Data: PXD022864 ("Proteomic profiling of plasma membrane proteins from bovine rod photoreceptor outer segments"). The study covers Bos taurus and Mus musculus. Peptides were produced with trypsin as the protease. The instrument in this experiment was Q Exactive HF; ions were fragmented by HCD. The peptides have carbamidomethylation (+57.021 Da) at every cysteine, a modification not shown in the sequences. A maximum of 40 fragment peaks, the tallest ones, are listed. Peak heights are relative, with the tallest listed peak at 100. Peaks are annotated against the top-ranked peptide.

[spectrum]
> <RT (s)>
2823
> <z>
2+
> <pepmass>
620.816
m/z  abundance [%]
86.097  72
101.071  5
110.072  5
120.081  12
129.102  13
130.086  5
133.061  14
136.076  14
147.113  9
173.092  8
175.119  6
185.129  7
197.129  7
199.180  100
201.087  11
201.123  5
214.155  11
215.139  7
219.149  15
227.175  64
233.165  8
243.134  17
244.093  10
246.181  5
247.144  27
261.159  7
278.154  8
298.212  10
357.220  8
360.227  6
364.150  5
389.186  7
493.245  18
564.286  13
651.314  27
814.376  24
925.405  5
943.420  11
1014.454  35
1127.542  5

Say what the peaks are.
147.113 is y1, 278.154 is y2, 493.245 is y4, 564.286 is y5, 651.314 is y6, 814.376 is y7, 943.420 is y8, 1014.454 is y9, 1127.542 is y10, 227.175 is b2, 298.212 is b3, 129.102 is y1-H2O, 130.086 is y1-NH3, 389.186 is y3-NH3, 925.405 is y8-H2O, 199.180 is a2, 173.092 is AE-CO internal, 185.129 is LA internal, 201.087 is AE internal, 364.150 is AEY internal, 86.097 is imm(L/I), 101.071 is imm(Q), 136.076 is imm(Y)

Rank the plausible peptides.
1. LLAEYSASQMK	99%

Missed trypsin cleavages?
Missed sites: 0.